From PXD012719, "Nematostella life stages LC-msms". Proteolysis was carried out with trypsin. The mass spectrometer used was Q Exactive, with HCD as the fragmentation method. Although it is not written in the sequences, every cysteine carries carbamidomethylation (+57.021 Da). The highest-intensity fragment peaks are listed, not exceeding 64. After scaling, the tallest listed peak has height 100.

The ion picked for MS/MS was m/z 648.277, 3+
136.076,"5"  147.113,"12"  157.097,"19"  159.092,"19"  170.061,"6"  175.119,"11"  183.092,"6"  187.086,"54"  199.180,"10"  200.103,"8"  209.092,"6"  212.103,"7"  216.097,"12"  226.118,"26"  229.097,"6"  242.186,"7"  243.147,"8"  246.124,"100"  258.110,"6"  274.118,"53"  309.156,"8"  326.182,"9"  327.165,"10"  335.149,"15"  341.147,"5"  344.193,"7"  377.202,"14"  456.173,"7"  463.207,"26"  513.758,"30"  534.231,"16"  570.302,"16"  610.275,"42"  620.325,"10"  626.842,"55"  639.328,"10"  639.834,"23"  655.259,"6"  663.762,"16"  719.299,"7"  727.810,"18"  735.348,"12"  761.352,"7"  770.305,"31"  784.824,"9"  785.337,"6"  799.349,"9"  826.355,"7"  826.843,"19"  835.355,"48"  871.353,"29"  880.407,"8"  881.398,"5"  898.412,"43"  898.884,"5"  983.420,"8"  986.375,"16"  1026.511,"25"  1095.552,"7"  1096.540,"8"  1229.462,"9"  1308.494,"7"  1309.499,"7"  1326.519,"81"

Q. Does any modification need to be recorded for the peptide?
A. The answer is no.

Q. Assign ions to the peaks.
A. 175.12 = y1; 335.15 = y2; 463.21 = y3; 610.28 = y4; 770.31 = y5; 871.35 = y6; 986.38 = y7; 1229.46 = y9; 1326.52 = y10; 663.76 = y10 2+; 727.81 = y11 2+; 784.82 = y12 2+; 835.36 = y13 2+; 274.12 = b2; 309.16 = b5 2+; 1309.50 = y10-NH3; 719.30 = y11-NH3 2+; 826.36 = y13-H2O 2+; 826.84 = y13-NH3 2+; 246.12 = a2; 212.10 = internal PN; 216.10 = internal TN; 326.18 = internal TNK-H2O; 341.15 = internal PNE; 344.19 = internal TNK; 456.17 = internal PNED; 159.09 = imm W

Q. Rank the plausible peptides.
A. SWTNKPNEDTCFQCR (0.99)

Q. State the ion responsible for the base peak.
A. m/z 246.124 is due to a2, that is, the first 2 residues (SW), charge 1+, minus CO.

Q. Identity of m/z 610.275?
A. The signal at m/z 610.275 is annotated y4: the last 4 residues (FQCR), charge 1+.